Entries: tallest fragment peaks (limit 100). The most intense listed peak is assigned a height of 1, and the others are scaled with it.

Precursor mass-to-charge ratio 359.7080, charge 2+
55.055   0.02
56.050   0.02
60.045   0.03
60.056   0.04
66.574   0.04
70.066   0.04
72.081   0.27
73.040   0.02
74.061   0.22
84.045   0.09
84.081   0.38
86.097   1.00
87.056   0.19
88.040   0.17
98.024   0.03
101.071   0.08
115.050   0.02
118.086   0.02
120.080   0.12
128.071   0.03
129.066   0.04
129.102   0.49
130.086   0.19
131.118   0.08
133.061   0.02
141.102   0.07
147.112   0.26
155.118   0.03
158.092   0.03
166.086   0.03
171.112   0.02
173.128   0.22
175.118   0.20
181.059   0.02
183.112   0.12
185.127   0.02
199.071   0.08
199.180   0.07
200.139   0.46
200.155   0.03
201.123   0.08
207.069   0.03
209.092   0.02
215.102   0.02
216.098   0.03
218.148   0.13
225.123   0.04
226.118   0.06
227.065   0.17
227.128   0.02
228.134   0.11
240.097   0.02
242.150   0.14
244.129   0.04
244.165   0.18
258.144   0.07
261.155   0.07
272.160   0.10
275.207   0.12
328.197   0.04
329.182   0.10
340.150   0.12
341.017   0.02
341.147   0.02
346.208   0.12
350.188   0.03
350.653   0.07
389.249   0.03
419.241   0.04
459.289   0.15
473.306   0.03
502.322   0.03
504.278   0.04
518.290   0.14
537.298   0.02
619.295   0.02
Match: SIAVSNK - leaning, 75% or none of these - doubtful, 25%
Peak labels: 60.05 [a1], 72.08 [V immonium], 84.08 [K-NH3 immonium], 86.10 [L/I immonium], 87.06 [N immonium], 129.10 [y1-H2O], 130.09 [y1-NH3], 147.11 [y1], 173.13 [a2], 183.11 [b2-H2O], 201.12 [b2], 244.13 [y2-NH3], 244.17 [a3], 258.14 [AVS internal], 261.16 [y2], 272.16 [b3], 518.29 [y5]

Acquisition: The biological source of the sample is Saccharomyces cerevisiae. Recorded for this sample: material: whole cell lysate, affinity pulldown eluate; medium: YPD; time: mid-exponential phase. The digest was prepared with trypsin. Spectra from Q Exactive.